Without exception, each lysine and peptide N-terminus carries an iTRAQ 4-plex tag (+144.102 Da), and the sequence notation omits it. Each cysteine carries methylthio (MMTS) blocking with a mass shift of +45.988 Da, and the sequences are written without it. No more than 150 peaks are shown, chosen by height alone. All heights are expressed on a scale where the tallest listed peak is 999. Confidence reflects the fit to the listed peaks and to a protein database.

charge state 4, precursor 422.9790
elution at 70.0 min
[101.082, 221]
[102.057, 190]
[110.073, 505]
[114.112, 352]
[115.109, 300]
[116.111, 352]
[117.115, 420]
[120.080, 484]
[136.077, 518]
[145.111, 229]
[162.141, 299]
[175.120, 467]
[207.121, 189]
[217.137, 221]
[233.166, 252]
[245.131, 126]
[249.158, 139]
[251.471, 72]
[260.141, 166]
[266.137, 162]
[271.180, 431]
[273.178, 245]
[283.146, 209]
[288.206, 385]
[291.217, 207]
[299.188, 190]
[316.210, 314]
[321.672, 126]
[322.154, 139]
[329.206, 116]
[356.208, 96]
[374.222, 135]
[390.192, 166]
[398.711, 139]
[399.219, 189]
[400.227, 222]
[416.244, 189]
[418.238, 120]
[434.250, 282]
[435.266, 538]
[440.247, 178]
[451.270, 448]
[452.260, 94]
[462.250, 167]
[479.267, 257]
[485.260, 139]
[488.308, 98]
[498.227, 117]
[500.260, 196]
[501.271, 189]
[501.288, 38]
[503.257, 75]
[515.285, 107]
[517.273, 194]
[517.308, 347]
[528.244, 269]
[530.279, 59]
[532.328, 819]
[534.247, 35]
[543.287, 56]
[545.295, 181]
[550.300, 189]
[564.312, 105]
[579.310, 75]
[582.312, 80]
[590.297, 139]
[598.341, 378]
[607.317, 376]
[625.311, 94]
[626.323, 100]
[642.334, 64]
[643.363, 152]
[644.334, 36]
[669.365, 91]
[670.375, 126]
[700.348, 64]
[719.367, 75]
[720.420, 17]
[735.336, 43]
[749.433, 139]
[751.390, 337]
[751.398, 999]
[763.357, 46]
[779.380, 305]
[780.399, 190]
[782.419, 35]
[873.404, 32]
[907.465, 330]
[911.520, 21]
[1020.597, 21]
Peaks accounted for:
- y(1), 175.120
- y(2), 288.206
- y(3), 451.270
- y(4), 598.341
- y(5), 669.365
- b(1), 260.141
- b(2), 416.244
- b(3), 545.295
- b(4), 642.334
- b(4)++, 321.672
- b(5), 779.380
- b(5)++, 390.192
- b(6), 907.465
- y(2)-NH3, 271.180
- y(3)-NH3, 434.250
- y(9)-NH3++, 564.312
- b(2)-NH3, 399.219
- b(3)-NH3, 528.244
- b(4)-NH3, 625.311
- a(5), 751.398
- imm(E), 102.057
- imm(H), 110.073
- imm(F), 120.080
- imm(Y), 136.077
- tag ion, 145.111
- tag reporter, 114.112
- tag reporter, 115.109
- tag reporter, 116.111
- tag reporter, 117.115
Call: DREPHQIAFYLR
How sure: low, 60%
Runners-up: DREPHQLAFYLR [very low, 35%]
The I/L forms fit the peaks equally well.

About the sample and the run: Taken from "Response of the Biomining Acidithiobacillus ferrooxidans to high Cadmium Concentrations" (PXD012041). The sample derives from Acidithiobacillus ferrooxidans ATCC 53993. Sample details: strain: ATCC 53993; material: cells; itraq mix: control (114), adapted to 100 mM CdSO4 (115), 60 min shock in 75 mM CdSO4 (116). Protein cleavage by trypsin. Analysis was carried out on TripleTOF 5600.